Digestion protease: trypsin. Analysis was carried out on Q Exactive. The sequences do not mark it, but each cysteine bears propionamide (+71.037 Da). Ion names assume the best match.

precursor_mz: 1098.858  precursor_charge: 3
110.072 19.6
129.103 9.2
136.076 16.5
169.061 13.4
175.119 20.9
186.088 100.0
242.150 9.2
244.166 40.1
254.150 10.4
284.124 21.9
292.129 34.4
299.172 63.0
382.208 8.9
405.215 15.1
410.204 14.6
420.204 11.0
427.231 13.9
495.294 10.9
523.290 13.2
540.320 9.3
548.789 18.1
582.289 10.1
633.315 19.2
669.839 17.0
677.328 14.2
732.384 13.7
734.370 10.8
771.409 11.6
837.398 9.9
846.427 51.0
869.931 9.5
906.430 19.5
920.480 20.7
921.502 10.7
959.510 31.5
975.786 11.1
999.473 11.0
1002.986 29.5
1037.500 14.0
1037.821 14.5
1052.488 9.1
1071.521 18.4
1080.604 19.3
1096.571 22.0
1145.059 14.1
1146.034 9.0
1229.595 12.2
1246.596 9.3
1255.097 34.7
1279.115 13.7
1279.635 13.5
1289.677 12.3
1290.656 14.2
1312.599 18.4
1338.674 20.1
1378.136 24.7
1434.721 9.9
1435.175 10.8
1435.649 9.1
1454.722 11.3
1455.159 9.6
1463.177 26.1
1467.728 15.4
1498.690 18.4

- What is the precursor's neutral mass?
  3293.552 Da, obtained as 3 × (m/z − 1.00728).

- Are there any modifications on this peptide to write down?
  No, none to report.

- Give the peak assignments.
  175.119 (y1 +R); 420.204 (y3 +MN); 633.315 (y5 +NV); 732.384 (y6 +V); 846.427 (y7 +N); 959.510 (y8 +L); 1096.571 (y9 +H); 548.789 (y9++); 1338.674 (y12 +GGQ); 669.839 (y12++); 1467.728 (y13 +E); 869.931 (y16++ +ASI); 1002.986 (y18++ +HE); 1071.521 (y19++ +H); 1145.059 (y20++ +F); 1255.097 (y22++ +GY); 1312.599 (y23++ +D); 1378.136 (y24++ +M); 1463.177 (y26++ +GL); 1498.690 (y27++ +A); 999.473 (y27+++); 186.088 (b2 +AN); 299.172 (b3 +L); 427.231 (b5 +AG); 540.320 (b6 +L); 1246.596 (y22-NH3++); 169.061 (b2-NH3); 410.204 (b5-NH3); 523.290 (b6-NH3); 242.150 (int. LAG); 110.072 (imm(H)); 136.076 (imm(Y))

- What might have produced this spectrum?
  1. ANLAGLMDGYFHHEASIEGGQHLNVNVMNR - 99%